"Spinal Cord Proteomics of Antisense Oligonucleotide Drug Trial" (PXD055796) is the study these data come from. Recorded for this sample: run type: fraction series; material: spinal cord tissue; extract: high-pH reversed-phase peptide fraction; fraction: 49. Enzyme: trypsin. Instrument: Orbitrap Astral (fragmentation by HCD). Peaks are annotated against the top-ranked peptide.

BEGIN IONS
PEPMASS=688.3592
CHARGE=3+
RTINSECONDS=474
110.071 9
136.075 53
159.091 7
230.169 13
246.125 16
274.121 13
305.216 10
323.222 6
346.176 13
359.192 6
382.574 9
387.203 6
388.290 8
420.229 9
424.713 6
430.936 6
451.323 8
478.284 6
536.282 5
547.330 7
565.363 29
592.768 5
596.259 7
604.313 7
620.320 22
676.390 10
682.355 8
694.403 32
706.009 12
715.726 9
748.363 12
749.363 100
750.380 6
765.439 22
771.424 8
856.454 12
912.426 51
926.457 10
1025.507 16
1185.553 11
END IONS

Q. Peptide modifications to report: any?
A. Yes, as follows: a TMTpro tag on the N-terminus, carbamidomethylation on C7 and a TMTpro tag on K12.

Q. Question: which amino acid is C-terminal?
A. K, that is, lysine.

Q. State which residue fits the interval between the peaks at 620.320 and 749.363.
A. Gap: 129.043 | Match: glutamate (E) | Residue mass: 129.043

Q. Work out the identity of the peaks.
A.
y1: 451.323
y2: 565.363
y3: 694.403
y4: 765.439
b3: 620.320
b4: 749.363
b5: 912.426
b6: 1025.507
b7: 1185.553
y3-H2O: 676.390
prec-H2O+++: 682.355
int IC(+57.02)-CO: 246.125
int IC(+57.02): 274.121
int IC(+57.02)I: 387.203
imm. Y: 136.075
intact tag: 305.216

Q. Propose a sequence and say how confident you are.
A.
1) (+304.21)-DEAEYIC(+57.02)IAENK(+304.21) (prob. 0.99)

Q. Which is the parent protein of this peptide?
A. Neural cell adhesion molecule 1 (NCAM1, P13591), residues 281 to 292.

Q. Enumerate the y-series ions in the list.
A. y1, y2, y3 and y4.

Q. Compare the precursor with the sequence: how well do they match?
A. Theory gives m/z 688.3585; the error is then +1.0 ppm.

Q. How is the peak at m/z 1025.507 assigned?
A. The signal at m/z 1025.507 corresponds to b6, namely the first 6 residues (DEAEYI), charge 1+.